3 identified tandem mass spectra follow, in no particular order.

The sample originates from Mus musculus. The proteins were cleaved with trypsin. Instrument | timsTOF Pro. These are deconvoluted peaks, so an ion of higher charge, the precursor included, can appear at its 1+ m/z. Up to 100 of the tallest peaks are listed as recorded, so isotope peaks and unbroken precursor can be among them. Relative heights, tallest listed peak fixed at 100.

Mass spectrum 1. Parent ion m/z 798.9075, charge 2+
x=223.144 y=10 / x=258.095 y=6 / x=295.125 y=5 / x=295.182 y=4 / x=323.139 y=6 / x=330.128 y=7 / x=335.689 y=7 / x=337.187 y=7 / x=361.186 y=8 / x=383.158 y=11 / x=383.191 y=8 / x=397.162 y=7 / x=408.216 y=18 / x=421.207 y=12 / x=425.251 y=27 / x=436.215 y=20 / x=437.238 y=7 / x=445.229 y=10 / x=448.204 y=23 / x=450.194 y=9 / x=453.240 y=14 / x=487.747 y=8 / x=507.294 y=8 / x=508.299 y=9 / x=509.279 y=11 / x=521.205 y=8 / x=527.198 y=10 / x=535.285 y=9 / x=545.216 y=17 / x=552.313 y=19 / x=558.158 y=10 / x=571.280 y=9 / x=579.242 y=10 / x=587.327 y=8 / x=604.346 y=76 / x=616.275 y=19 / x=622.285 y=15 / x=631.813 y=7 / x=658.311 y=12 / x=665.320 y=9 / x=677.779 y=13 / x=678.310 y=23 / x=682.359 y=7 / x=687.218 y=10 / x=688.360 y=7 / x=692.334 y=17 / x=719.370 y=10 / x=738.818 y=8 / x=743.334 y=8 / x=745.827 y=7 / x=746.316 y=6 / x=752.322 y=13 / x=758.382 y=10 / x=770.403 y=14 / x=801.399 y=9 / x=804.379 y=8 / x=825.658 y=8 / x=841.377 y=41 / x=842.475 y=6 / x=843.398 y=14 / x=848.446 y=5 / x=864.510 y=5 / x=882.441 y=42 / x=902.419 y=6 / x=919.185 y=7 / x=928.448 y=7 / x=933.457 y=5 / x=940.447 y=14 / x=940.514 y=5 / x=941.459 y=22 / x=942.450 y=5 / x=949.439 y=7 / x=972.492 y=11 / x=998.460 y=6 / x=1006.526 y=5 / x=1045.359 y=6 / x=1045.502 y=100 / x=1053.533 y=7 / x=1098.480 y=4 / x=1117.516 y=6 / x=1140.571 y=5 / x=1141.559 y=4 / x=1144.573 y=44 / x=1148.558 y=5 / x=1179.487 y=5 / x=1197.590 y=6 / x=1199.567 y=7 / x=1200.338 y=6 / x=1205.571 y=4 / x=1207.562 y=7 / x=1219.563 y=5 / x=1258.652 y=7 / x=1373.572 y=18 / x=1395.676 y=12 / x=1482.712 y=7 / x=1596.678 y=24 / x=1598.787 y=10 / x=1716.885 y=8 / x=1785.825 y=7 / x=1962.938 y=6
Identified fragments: y4 507.294, y5 +P 604.346, y6 +D 719.370, y7 +Y 882.441, y8 +Y 1045.502, y9 +V 1144.573, y13^2+ 770.403, b5 453.240, b6 +V 552.313, y5-17 587.327, b4-17 323.139, b5-17 436.215, b6-17 535.285, a5 425.251, internal NVF 361.186
Shortlist:
#1 GPANLVYYDPNVFK, near certain, 99%
Backbone bonds with an ion: 7 of 13; Measured neutral mass: 1595.800 Da; Residues the ladder does not order: P2-L5, N11-K14

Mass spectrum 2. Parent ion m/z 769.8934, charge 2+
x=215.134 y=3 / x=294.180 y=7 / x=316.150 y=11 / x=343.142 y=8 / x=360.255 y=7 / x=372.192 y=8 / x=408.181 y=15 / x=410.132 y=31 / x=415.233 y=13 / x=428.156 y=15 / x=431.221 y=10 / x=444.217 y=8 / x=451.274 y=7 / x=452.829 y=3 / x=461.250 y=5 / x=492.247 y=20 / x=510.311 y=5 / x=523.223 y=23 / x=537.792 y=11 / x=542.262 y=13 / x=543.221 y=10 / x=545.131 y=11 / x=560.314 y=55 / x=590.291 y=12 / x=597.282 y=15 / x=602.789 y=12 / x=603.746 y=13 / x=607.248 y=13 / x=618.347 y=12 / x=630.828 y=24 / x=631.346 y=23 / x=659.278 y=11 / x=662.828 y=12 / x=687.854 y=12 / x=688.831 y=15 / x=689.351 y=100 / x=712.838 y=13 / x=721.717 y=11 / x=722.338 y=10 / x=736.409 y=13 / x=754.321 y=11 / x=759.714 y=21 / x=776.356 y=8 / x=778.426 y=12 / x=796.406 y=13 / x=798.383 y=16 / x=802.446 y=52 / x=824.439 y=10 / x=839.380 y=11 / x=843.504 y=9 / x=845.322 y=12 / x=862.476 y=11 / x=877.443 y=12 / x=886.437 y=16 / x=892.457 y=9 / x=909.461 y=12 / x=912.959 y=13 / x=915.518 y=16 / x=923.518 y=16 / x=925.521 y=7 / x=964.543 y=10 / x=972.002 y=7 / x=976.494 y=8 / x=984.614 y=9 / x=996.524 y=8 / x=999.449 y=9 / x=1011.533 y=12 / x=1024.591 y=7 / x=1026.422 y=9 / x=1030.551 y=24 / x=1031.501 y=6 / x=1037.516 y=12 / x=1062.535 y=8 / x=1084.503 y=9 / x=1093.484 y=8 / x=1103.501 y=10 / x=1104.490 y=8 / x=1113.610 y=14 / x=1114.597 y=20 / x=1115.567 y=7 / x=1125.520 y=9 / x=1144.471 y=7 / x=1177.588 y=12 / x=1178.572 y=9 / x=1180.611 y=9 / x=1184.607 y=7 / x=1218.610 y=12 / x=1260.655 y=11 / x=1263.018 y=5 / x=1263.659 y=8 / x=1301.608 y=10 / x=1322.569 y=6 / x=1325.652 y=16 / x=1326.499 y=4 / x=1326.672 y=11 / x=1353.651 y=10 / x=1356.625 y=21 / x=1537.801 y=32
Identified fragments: y4 461.250, y5 +V 560.314, y6 +E 689.351, y7 +I 802.446, y8 +L 915.518, y9 +D 1030.551, y10 +M[Oxidation] 1177.588, y11^2+ +F 662.828, y4-17 444.217, y11-64 1260.655, y11-64^2+ 630.828, internal IFM[Oxidation]D 523.223
Shortlist:
#1 TIFM[Oxidation]DLIEVQSAR, near certain, 99%
Backbone bonds with an ion: 8 of 12; Measured neutral mass: 1537.772 Da; Residues the ladder does not order: T1-I2, Q10-R13

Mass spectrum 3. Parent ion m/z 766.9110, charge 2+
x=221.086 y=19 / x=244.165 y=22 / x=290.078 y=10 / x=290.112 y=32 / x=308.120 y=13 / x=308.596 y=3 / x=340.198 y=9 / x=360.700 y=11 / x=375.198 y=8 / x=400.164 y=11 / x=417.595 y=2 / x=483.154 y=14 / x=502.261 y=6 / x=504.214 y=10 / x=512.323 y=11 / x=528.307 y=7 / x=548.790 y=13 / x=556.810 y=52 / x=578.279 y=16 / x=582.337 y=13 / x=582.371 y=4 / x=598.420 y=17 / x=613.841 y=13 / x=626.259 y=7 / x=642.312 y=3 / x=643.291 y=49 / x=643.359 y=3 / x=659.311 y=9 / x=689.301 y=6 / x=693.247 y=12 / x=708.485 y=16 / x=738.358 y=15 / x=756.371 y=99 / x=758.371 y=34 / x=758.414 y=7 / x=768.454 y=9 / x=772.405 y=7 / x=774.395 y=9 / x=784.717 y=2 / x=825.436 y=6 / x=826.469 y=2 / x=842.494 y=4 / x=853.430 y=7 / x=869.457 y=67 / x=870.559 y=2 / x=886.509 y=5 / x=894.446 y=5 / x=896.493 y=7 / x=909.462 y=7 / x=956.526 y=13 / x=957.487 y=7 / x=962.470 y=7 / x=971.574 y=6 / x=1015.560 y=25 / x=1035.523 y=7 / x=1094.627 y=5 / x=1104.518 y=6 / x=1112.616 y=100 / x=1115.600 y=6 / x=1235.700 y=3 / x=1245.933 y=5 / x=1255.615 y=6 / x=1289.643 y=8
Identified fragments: y2 +PK 244.165, y5 +KLL 598.420, y7 +C[Carbamidomethyl]Q 886.509, y8 +E 1015.560, y9 +P 1112.616, y9^2+ 556.810, b3 +GYS 308.120, b11 1289.643, b3-18 290.112, internal PEC[Carbamidomethyl]QKL 756.371
Shortlist:
#1 GYSIPEC[Carbamidomethyl]QKLLPK, near certain, 99%
Backbone bonds with an ion: 6 of 12; Measured neutral mass: 1531.807 Da; Residues the ladder does not order: G1-S3, C7-Q8, K9-L11, P12-K13